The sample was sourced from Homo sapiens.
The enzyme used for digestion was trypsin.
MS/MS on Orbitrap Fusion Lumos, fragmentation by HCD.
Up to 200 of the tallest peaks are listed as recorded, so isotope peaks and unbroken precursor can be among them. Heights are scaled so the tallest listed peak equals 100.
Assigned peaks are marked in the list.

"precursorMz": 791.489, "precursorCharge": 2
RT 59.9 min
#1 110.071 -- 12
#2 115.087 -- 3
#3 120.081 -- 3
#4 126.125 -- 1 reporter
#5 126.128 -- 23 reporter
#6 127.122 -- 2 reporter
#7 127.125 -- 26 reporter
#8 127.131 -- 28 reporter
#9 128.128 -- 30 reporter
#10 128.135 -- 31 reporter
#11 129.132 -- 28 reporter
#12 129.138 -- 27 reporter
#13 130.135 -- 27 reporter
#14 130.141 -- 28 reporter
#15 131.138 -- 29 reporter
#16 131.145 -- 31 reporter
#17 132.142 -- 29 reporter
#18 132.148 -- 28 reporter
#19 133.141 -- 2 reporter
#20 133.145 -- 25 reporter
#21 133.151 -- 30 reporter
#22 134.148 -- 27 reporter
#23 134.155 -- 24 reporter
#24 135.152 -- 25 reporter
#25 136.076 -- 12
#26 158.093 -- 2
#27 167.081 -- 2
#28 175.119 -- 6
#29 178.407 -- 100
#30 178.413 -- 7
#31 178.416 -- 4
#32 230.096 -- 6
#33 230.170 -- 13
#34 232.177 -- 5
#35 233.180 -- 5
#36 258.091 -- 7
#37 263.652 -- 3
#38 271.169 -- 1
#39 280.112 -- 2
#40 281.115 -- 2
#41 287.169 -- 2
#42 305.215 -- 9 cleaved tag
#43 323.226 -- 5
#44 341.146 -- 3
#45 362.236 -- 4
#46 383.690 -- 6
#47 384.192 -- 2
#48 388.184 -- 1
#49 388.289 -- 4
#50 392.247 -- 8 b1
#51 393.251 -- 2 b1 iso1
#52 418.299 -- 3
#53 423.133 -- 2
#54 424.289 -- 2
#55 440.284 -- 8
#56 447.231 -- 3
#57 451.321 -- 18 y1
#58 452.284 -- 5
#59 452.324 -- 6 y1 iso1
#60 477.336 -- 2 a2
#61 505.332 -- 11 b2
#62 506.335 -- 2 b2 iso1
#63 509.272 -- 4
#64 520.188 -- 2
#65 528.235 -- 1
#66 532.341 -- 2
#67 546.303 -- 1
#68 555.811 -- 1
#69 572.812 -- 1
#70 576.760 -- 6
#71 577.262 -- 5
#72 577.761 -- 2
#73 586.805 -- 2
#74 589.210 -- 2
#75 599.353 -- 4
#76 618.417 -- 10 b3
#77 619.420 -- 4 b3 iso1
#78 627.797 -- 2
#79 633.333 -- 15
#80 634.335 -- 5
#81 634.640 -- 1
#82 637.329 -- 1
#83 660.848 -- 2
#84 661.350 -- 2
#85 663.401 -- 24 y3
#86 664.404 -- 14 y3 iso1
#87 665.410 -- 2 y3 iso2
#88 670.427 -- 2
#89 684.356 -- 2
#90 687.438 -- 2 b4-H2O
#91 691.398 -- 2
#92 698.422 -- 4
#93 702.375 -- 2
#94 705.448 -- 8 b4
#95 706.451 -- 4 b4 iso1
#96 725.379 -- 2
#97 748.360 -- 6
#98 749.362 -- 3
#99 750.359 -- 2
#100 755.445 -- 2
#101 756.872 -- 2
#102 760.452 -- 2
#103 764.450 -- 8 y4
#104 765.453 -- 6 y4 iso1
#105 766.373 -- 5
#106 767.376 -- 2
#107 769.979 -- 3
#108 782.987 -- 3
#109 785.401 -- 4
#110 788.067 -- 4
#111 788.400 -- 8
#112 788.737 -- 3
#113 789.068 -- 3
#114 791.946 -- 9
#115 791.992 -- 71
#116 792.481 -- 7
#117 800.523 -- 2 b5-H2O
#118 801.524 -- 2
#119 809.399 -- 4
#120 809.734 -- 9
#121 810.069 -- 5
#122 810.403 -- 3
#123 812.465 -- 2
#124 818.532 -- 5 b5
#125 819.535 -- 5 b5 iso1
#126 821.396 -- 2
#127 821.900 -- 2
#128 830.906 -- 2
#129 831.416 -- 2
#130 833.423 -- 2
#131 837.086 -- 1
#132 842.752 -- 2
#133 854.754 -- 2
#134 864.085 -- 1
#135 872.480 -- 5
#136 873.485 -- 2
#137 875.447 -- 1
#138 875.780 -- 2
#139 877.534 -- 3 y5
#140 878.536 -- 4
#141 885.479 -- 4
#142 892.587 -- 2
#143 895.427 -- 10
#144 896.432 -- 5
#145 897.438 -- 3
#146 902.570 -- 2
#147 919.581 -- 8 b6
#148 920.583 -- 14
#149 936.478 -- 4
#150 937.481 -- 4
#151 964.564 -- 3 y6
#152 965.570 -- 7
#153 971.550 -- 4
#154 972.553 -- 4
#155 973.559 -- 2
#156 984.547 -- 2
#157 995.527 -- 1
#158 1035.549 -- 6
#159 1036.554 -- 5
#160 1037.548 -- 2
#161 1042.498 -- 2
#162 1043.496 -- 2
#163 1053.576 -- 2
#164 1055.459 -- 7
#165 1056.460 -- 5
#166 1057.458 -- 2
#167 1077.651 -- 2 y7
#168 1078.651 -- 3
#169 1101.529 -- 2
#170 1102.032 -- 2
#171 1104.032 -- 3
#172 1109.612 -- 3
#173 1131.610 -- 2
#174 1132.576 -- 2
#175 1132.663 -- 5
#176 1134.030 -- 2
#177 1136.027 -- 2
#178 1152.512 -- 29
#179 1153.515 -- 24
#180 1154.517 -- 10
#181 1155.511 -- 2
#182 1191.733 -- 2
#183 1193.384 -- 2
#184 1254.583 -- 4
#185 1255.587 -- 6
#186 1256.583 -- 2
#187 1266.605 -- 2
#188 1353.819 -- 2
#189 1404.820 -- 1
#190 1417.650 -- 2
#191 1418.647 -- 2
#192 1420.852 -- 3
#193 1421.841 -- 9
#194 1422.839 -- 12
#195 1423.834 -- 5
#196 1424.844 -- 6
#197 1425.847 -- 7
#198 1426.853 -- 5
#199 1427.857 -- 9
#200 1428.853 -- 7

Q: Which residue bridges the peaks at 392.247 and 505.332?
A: Subtraction gives 113.085, which matches the residue mass of leucine or isoleucine (L/I) (113.084).

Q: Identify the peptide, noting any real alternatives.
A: [+304.2071]-SLLSLTPDK[+304.2071]
Certainty: confident

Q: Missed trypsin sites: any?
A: There are none.

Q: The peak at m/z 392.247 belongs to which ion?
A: The ion b1 accounts for m/z 392.247: the first residue (S), charge 1+.

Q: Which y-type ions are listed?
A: y1, y3, y4, y5, y6 and y7.